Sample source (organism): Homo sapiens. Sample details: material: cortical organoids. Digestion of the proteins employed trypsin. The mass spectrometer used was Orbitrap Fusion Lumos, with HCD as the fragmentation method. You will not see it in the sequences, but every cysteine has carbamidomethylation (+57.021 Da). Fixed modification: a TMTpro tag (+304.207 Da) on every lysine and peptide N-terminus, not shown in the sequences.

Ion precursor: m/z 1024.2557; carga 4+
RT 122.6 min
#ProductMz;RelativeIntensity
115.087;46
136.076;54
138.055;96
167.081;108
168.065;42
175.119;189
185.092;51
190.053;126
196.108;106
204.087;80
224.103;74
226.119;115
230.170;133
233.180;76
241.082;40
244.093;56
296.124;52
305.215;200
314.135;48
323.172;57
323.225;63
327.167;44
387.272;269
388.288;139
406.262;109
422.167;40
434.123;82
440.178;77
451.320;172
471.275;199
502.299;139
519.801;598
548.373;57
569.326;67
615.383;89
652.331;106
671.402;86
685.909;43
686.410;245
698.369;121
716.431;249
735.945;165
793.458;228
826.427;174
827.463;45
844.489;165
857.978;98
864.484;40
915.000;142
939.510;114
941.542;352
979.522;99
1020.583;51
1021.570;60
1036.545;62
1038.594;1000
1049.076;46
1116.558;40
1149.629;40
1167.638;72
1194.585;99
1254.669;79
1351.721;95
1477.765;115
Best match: TYEQIKVDENENCSSLGS(ph)PSEPPQTLDLVR
Chance of being right: 65%
Not ruled out: TYEQIKVDENENCSS(ph)LGSPSEPPQTLDLVR - 20%; TYEQIKVDENENCS(ph)SLGSPSEPPQTLDLVR - 10%
Protein: Regulation of nuclear pre-mRNA domain-containing protein 1A (RPRD1A, Q96P16)
Observed mass: 4092.994 Da
Ion assignments (best match): 136.076 [Imm-Y] | 167.081 [PS-H2O internal] | 175.119 [y1] | 185.092 [PS internal] | 226.119 [PQ internal] | 244.093 [EN internal] | 296.124 [PSE-H2O internal] | 305.215 [intact tag] | 314.135 [PSE internal] | 323.172 [PPQ internal] | 327.167 [PQT internal] | 387.272 [y3] | 406.262 [b1] | 471.275 [y8++] | 502.299 [y4] | 519.801 [y9++] | 569.326 [b2] | 615.383 [y5] | 652.331 [PPQTLD internal] | 686.410 [b6++] | 698.369 [b3] | 716.431 [y6] | 735.945 [b7++] | 793.458 [b8++] | 826.427 [b4] | 827.463 [y7-NH3] | 844.489 [y7] | 857.978 [b9++] | 915.000 [b10++] | 939.510 [b5] | 941.542 [y8] | 979.522 [b11++] | 1020.583 [y9-H2O] | 1021.570 [y9-NH3] | 1036.545 [b12++] | 1038.594 [y9] | 1116.558 [b13++] | 1149.629 [y10-H2O] | 1167.638 [y10] | 1194.585 [b15-H2O++] | 1254.669 [y11] | 1351.721 [y12] | 1477.765 [y14-H3PO4]